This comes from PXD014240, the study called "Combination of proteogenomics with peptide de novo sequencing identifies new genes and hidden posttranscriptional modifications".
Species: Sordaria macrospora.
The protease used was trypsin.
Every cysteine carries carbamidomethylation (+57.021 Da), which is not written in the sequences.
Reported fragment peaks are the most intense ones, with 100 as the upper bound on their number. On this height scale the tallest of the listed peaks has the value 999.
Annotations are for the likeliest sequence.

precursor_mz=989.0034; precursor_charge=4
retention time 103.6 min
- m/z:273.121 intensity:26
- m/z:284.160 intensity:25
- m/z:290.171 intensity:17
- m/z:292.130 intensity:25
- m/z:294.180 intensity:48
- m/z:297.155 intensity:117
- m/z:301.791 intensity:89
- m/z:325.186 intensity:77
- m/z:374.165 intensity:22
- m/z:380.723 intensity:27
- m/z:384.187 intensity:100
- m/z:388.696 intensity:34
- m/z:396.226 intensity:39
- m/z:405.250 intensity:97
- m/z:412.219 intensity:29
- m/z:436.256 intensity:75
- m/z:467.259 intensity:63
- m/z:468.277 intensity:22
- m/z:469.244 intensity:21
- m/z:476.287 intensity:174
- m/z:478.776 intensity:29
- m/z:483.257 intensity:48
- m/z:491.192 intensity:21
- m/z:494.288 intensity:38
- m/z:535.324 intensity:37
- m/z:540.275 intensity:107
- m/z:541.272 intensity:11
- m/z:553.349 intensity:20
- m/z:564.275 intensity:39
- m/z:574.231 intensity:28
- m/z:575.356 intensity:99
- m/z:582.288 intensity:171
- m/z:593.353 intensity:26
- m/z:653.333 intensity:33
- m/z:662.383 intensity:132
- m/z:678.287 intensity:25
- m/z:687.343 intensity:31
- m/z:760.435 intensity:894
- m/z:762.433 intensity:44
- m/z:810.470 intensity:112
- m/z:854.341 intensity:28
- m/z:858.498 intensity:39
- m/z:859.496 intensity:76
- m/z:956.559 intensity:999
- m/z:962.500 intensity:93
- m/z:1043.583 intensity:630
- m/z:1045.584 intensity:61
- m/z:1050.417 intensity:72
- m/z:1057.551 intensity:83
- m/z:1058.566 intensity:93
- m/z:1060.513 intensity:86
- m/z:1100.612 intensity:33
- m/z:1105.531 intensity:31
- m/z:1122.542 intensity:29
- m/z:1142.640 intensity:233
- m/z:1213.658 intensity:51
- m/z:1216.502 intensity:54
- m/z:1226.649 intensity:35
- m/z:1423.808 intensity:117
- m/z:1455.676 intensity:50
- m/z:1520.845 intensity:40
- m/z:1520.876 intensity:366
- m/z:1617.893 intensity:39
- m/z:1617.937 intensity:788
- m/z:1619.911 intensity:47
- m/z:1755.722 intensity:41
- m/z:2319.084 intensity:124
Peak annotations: y9+ 956.559, y7+ 760.435, y16+ 1617.937, y10+ 1043.583, y15+ 1520.876, y11+ 1142.640, internal PPPLA 476.287, internal PAQSPT 582.288, internal PAQ 297.155, y14+ 1423.808, internal PAQS 384.187, internal PPPLAV 575.356, internal PPPL 405.250, internal VPQ 325.186, y8+ 859.496, y4+ 436.256, b10-H2O+ 1050.417, internal PQVAA 467.259, internal PSLNA 483.257, y2+ 294.180, internal LNAP 396.226, y5+ 535.324, y9++ 478.776, internal PSLN 412.219, b8+ 854.341, b6-H2O+ 574.231, y7++ 380.723, internal SGQ 273.121, internal VSP 284.160, internal SGQT 374.165, b5+ 491.192
Proposed peptide: SMSGQTFDDVFGPSLNAPAQSPTPPPLAVSPVPQVAAFK
Estimated probability: 0.90
Error: +3.2 ppm
Explained intensity: 75%
Bonds covered: 13 of 38
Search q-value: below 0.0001
Precursor neutral mass: 3951.984 Da
Order taken from the database: S1-Q5, T6-D8, D9-T23, P26-A28, P33-Q34, F38-K39